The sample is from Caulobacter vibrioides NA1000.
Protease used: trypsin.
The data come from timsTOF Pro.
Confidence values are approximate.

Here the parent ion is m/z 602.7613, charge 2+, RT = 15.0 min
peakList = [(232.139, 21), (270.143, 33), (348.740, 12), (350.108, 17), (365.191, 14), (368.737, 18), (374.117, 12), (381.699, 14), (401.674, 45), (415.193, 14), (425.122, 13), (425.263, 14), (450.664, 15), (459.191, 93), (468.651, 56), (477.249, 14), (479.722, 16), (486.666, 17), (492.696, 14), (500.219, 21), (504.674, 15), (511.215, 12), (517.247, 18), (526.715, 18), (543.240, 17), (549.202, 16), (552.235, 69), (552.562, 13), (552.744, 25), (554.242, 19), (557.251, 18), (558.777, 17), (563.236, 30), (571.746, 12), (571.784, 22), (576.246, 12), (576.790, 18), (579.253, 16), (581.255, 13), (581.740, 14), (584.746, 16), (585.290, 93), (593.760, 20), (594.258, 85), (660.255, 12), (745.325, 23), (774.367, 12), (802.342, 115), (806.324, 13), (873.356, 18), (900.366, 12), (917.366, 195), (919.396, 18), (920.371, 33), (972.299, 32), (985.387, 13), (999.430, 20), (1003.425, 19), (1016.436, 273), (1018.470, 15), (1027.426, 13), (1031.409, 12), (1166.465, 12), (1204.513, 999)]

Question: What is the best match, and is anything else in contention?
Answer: TSVDGC[+57.0215]C[+57.0215]HIR
Confidence: almost certain

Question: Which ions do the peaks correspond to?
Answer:
p	1204.513
y8	1016.436
y7	917.366
y6	802.342
y7++	459.191
y4	585.290
y9++	552.235
y6++	401.674
b3-H2O	270.143
y5	745.325
p-H2O++	593.760
y9-H2O++	543.240
y3	425.263